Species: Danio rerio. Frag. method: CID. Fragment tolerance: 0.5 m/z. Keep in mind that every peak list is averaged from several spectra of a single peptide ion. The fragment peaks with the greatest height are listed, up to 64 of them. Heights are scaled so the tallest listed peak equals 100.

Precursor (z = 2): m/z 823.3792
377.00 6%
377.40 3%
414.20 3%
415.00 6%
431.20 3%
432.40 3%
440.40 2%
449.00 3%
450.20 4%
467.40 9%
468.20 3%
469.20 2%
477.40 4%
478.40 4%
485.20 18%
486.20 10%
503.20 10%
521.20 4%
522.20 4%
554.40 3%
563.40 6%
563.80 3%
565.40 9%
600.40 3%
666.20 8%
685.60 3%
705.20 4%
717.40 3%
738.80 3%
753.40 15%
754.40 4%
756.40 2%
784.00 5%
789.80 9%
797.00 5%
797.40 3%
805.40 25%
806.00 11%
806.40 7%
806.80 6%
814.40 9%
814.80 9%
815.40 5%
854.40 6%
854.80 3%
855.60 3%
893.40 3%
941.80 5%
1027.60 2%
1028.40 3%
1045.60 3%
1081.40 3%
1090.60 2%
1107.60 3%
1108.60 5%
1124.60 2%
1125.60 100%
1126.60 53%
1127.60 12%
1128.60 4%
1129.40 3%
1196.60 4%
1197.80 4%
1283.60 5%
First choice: STSSSAPSSTSTSTTTR (0.99)
Chemical formula: C62H108N20O32 | Bond coverage: 10 of 16 | Stretches of unproven order: S1-S4, S11-T12, T15-R17
Assignments: 377.40 [y3+]; 450.20 [b5+]; 478.40 [y4+]; 503.20 [b6-H2O+]; 521.20 [b6+]; 565.40 [y5+]; 600.40 [b7-H2O+]; 705.20 [b8+]; 753.40 [y7+]; 754.40 [y7+ isotope]; 814.40 [precursor-H2O++]; 854.40 [y8+]; 893.40 [b10+]; 1028.40 [y10+]; 1081.40 [b12+]; 1107.60 [y11-H2O+]; 1108.60 [y11-NH3+]; 1125.60 [y11+]; 1126.60 [y11+ isotope]; 1196.60 [y12+]; 1283.60 [y13+]